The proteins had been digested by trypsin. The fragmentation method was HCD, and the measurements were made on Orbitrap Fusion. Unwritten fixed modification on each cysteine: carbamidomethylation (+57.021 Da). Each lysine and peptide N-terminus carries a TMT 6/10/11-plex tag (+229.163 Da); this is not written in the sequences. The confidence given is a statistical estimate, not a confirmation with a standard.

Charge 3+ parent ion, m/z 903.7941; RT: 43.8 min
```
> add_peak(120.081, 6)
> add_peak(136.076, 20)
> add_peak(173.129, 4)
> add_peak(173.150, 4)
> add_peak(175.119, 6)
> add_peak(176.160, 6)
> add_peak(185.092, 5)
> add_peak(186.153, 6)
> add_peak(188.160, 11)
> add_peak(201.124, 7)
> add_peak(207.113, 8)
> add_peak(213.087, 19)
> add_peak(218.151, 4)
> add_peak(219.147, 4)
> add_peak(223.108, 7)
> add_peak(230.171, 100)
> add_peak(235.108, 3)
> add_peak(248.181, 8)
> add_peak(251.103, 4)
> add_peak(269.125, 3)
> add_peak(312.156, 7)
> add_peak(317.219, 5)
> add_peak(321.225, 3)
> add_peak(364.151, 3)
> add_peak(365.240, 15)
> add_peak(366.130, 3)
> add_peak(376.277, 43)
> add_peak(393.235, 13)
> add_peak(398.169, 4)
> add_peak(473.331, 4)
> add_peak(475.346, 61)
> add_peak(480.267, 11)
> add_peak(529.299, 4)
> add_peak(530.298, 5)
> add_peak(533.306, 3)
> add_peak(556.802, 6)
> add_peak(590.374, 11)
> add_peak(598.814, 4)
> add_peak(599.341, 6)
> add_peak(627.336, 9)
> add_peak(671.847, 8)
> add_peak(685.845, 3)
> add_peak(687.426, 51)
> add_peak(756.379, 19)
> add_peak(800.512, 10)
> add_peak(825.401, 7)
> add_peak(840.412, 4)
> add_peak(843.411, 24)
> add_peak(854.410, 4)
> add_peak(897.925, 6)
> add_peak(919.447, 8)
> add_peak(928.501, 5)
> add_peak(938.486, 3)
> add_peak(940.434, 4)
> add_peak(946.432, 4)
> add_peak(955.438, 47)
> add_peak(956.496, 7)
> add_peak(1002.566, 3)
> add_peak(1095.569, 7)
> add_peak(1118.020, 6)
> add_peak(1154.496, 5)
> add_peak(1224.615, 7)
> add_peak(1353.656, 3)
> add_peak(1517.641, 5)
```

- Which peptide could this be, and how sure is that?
  YSFESIREESSYSDIPDVK, 99%

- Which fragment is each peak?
  376.28 -> y1 | 475.35 -> y2 | 590.37 -> y3 | 687.43 -> y4 | 800.51 -> y5 | 1002.57 -> y7 | 393.24 -> b1 | 480.27 -> b2 | 627.34 -> b3 | 756.38 -> b4 | 843.41 -> b5 | 956.50 -> b6 | 556.80 -> b7++ | 685.85 -> b9++ | 854.41 -> b12++ | 897.93 -> b13++ | 955.44 -> b14++ | 1118.02 -> b17++ | 825.40 -> b5-H2O | 938.49 -> b6-H2O | 1095.57 -> b7-NH3 | 1224.62 -> b8-NH3 | 1353.66 -> b9-NH3 | 946.43 -> b14-H2O++ | 365.24 -> a1 | 599.34 -> a3 | 928.50 -> a6 | 173.13 -> int SI-CO | 185.09 -> int PD-CO | 201.12 -> int SI | 207.11 -> int SF-CO | 213.09 -> int PD | 223.11 -> int SY-CO | 235.11 -> int SF | 251.10 -> int SY | 312.16 -> int PDV | 364.15 -> int SFE | 366.13 -> int YSD | 120.08 -> imm F | 136.08 -> imm Y | 230.17 -> tag ion

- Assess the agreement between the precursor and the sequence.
  m/z calculated: 903.7935. Resulting error: +0.7 ppm.